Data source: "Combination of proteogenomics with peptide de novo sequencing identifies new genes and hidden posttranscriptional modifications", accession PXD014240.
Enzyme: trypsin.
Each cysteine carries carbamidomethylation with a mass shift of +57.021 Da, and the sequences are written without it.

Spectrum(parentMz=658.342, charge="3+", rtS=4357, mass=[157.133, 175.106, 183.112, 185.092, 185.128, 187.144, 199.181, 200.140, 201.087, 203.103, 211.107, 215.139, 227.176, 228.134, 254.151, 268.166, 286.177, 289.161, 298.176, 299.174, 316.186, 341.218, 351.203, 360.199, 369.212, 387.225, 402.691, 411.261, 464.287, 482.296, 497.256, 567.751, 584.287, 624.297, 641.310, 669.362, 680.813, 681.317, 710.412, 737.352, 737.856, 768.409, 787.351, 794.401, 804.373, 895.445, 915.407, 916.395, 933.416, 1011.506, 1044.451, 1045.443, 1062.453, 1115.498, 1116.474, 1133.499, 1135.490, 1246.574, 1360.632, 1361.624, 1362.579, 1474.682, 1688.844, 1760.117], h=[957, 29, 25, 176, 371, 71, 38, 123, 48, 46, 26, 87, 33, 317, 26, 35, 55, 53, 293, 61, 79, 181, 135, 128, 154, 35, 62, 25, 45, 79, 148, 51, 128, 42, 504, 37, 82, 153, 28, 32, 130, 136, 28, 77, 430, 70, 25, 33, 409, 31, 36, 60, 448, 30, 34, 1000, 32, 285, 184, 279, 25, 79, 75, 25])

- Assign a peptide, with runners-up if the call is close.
  AITTLLNLAEEYGSHANR (prob. 0.99)

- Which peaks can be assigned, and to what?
  y2: 289.161
y3: 360.199
y4: 497.256
y5: 584.287
y6: 641.310
y7: 804.373
y7^2: 402.691
y8: 933.416
y9: 1062.453
y10: 1133.499
y11: 1246.574
y12: 1360.632
y12^2: 680.813
y13^2: 737.352
b2: 185.128
b3: 286.177
b4: 387.225
y7-NH3: 787.351
y8-H2O: 915.407
y8-NH3: 916.395
y9-H2O: 1044.451
y10-NH3: 1116.474
b3-H2O: 268.166
b4-H2O: 369.212
b5-H2O: 482.296
b7-NH3: 710.412
a2: 157.133
internal-TT-CO: 175.106
internal-TT-H2O: 185.092
internal-IT-CO: 187.144
internal-LL-CO: 199.181
internal-LN-CO: 200.140
internal-AE: 201.087
internal-TT: 203.103
internal-IT: 215.139
internal-LL: 227.176
internal-LN: 228.134
internal-ITT-H2O: 298.176
internal-ITT: 316.186
internal-LLN: 341.218
y12 13C: 1361.624